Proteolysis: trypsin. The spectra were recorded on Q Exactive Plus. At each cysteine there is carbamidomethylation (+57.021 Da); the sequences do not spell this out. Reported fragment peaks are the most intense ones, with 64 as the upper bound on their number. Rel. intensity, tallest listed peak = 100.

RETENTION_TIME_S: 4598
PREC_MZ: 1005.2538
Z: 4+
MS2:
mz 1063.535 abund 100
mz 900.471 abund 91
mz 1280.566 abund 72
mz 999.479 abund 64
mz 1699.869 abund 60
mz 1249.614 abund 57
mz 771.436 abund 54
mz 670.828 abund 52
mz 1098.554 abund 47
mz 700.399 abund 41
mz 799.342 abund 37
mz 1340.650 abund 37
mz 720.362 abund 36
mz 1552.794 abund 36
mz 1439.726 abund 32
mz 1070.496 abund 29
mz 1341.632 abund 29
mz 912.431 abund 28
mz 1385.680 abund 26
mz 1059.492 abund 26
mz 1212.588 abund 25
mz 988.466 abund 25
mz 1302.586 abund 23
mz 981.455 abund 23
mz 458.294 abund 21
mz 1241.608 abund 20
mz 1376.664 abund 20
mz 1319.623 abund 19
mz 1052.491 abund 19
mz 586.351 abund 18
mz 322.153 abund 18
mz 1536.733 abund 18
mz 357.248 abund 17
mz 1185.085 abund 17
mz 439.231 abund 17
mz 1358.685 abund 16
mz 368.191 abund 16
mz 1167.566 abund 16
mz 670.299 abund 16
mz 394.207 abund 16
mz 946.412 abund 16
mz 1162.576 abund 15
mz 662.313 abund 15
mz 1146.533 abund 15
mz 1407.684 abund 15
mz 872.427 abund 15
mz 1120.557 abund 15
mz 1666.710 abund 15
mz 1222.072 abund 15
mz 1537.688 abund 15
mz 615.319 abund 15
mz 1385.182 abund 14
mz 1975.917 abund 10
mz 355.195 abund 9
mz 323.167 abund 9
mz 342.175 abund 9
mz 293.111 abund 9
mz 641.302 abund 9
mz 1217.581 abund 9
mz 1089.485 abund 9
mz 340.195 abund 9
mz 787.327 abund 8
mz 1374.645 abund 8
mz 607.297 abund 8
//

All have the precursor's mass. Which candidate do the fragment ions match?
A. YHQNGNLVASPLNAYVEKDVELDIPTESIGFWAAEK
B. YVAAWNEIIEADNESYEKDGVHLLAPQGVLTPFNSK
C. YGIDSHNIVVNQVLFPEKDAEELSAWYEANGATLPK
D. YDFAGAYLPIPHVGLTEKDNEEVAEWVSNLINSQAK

Choose C, YGIDSHNIVVNQVLFPEKDAEELSAWYEANGATLPK. Matched b and y fragment ions: 0 for A, 0 for B, 22 for C and 0 for D.

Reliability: very strong
Assigned peaks: 357.248: y3 | 458.294: y4 | 586.351: y6 | 700.399: y7 | 771.436: y8 | 900.471: y9 | 1063.535: y10 | 1249.614: y11 | 1407.684: y13 | 787.327: b7 | 999.479: b9 | 1098.554: b10 | 1212.588: b11 | 1340.650: b12 | 670.828: b12^2 | 1439.726: b13 | 720.362: b13^2 | 1552.794: b14 | 1699.869: b15 | 1120.557: b20^2 | 1185.085: b21^2 | 1385.182: b25^2 | 662.313: b12-NH3^2 | 1376.664: b25-NH3^2 | 293.111: internal YE | 342.175: internal VNQ | 355.195: internal PEK | 670.299: internal PEKDAE | 1385.680: b25^2 13C